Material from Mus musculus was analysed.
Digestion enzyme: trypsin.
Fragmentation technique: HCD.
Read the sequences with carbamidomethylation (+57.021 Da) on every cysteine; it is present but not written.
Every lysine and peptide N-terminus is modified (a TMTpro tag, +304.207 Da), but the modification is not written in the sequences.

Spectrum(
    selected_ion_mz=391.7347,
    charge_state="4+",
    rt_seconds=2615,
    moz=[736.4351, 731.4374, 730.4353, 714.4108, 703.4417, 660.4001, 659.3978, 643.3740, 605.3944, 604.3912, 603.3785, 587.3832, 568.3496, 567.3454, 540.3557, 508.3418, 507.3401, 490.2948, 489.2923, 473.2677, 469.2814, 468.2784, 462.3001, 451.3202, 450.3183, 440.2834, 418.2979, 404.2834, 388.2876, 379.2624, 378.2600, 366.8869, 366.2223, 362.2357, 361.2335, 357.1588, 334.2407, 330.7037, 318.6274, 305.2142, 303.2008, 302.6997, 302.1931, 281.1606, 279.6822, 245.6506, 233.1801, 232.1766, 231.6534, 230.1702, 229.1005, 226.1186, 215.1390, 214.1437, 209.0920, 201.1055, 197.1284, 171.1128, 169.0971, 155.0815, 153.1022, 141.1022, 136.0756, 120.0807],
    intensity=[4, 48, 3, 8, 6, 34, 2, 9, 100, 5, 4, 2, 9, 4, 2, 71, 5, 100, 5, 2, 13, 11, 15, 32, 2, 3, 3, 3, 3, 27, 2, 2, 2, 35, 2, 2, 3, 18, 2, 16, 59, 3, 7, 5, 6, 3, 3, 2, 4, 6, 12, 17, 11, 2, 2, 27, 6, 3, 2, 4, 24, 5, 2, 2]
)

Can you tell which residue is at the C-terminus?
Lysine, symbol K.

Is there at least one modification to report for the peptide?
No.

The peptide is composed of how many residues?
10 residues in total.

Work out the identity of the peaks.
451.3202: y1
508.3418: y2
605.3944: y3
303.2008: y3++
736.4351: y4
362.2357: b1
490.2948: b2
603.3785: b3
660.4001: b4
731.4374: b5
587.3832: y3-H2O
473.2677: b2-NH3
643.3740: b4-NH3
714.4108: b5-NH3
334.2407: a1
462.3001: a2
703.4417: a5
141.1022: AP-CO internal
155.0815: PG internal
169.0971: AP internal
171.1128: IG internal
201.1055: PM-CO internal
226.1186: GAP internal
229.1005: PM internal
357.1588: GAPM internal
305.2142: whole tag

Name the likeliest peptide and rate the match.
1. GQIGAPMPGK [confident, 99%]

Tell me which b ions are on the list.
b1, b2, b3, b4 and b5.

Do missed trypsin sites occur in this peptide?
No, none.

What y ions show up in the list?
y1, y2, y3 and y4.

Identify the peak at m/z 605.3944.
The annotation at m/z 605.3944 is y3, which stands for the last 3 residues (PGK), charge 1+.